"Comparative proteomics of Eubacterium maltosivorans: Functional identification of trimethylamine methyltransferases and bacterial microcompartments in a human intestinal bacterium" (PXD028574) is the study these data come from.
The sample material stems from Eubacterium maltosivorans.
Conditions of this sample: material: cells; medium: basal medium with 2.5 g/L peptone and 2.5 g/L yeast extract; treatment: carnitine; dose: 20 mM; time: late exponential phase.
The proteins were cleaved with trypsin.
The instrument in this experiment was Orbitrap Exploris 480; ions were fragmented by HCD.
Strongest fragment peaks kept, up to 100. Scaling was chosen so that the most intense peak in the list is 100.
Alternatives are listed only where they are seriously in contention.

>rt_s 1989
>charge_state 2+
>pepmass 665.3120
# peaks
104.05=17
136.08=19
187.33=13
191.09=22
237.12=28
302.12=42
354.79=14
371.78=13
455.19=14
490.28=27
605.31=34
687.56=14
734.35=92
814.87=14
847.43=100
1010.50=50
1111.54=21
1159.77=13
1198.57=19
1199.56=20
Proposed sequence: MSTYIEDIMAR (99%)
PTMs: none; Monoisotopic mass: 1328.6105 Da; Precursor mass error: -0.8 ppm; Share of listed intensity explained: 76%; Bond coverage: 7 of 10; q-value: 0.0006; Protein: Enolase (eno, A0A4P9C965); Taxon: Eubacterium maltosivorans
Peak annotations: 104.05 (imm. M) | 136.08 (imm. Y) | 191.09 (a2) | 302.12 (b3-H2O) | 490.28 (y4) | 605.31 (y5) | 734.35 (y6) | 847.43 (y7) | 1010.50 (y8) | 1111.54 (y9) | 1198.57 (y10)